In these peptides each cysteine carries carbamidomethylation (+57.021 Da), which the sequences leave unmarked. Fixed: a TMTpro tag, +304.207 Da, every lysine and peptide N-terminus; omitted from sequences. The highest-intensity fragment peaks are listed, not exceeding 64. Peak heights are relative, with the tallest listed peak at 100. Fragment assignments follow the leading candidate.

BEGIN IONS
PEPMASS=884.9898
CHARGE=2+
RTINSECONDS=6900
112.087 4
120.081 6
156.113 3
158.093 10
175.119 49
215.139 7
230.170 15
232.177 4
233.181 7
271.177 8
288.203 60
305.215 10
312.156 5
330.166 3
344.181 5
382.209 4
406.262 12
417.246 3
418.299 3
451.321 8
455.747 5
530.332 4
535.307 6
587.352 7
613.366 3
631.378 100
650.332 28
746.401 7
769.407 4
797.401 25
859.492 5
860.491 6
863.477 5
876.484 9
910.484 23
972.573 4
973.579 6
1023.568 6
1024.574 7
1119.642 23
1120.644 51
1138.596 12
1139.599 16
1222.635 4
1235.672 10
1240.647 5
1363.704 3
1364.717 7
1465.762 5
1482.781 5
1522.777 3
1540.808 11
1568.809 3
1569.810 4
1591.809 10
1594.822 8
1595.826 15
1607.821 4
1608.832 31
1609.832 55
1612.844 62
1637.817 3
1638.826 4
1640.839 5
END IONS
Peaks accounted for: y1+ +R at 175.119 | y2+ +L at 288.203 | y3+ +E at 417.246 | y4+ +L at 530.332 | y5+ +T at 631.378 | y6+ +D at 746.401 | y7+ +I at 859.492 | y8+ +I at 972.573 | y9+ +F at 1119.642 | y11+ +ED at 1363.704 | b1+ +T at 406.262 | b2+ +E at 535.307 | b3+ +D at 650.332 | b4+ +F at 797.401 | b5+ +I at 910.484 | b6+ +I at 1023.568 | b7+ +D at 1138.596 | y1-NH3+ at 158.093 | y2-NH3+ at 271.177 | y5-H2O+ at 613.366 | a4+ at 769.407 | internal-TL at 215.139 | internal-IDT-H2O at 312.156 | internal-IDT at 330.166 | internal-TLE at 344.181 | imm(R-NH3) at 112.087 | imm(F) at 120.081 | cleaved tag at 305.215 | b6+ isotope at 1024.574 | b7+ isotope at 1139.599
Peptide: TEDFIIDTLELR
Certainty: 0.99
Chemical formula: C73[13C]7H130N16[15N]2O26
Theoretical neutral mass: 1767.9579 Da
Error: +4.0 ppm
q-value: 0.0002
Organism: Homo sapiens
Residues the ladder does not order: none

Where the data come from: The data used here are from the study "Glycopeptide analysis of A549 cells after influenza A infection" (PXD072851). Host proteins cross-linked to influenza A haemagglutinin were knocked down by siRNA in A549 cells, and the effect on the host proteome and on haemagglutinin glycosylation after infection was measured. Full proteome and glycopeptide-enriched samples were TMT-labelled, pooled and pre-fractionated before LC-MS/MS; these runs are full-proteome fractions of one TMT set. Cells lysed in strong lysis buffer, trypsin digestion, TMT labelling, glycopeptide enrichment with phenylboronic acid beads (glyco proteome), off-line pre-fractionation, nano-LC-MS/MS on Orbitrap (Q Exactive Plus / Exploris 480). Recorded for this sample: organism: Homo sapiens; influenza A virus; strain: A549; material: cells; fraction: F14. The digesting enzyme was trypsin. Fragmented using HCD.